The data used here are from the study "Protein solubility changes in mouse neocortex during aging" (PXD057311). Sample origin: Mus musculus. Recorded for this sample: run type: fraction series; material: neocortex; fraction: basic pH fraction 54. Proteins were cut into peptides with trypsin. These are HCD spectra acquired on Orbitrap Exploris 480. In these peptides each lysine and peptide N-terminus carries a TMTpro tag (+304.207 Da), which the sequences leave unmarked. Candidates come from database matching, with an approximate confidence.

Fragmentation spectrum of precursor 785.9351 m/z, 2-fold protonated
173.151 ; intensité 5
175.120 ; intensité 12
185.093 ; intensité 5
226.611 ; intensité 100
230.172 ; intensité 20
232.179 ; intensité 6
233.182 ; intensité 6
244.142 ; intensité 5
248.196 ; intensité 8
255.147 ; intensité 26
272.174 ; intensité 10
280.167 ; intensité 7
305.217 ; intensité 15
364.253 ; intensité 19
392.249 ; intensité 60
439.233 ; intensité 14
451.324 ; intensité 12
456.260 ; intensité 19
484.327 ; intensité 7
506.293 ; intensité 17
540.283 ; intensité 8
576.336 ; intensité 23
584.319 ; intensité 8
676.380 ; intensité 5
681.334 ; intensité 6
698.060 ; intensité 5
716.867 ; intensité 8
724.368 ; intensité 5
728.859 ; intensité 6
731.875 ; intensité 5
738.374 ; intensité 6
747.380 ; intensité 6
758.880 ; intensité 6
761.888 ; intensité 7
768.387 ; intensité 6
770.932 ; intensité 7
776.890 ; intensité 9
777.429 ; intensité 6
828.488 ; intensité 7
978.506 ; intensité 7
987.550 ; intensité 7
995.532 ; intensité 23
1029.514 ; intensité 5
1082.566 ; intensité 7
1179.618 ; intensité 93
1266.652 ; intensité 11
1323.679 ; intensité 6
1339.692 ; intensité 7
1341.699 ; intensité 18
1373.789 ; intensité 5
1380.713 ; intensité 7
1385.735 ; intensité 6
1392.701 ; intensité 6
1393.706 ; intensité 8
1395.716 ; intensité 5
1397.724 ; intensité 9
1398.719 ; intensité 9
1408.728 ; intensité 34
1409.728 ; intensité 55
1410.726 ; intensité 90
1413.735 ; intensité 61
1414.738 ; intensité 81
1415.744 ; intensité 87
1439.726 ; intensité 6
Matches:
* SPSPISNQPSPR (confidence 99%)
Modifications: only the fixed ones
Formula: C61[13C]7H112N18[15N]2O22
Monoisotopic mass: 1569.8436 Da
Mass error: +7.7 ppm
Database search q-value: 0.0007
Protein match: TGF-beta-activated kinase 1 and MAP3K7-binding protein 3 (Tab3, Q571K4)
Residues: 387-398
Species: Mus musculus
Neutral mass: 1569.856 Da
Peaks accounted for:
m/z 175.120: y1 +R
m/z 272.174: y2 +P
m/z 456.260: y4 +PS
m/z 584.319: y5 +Q
m/z 995.532: y9
m/z 1082.566: y10 +S
m/z 1179.618: y11 +P
m/z 392.249: b1 +S
m/z 576.336: b3 +PS
m/z 987.550: b7
m/z 255.147: y2-NH3
m/z 439.233: y4-NH3
m/z 681.334: y6-NH3
m/z 978.506: y9-NH3
m/z 364.253: a1
m/z 540.283: internal-PISNQ
m/z 305.217: cleaved tag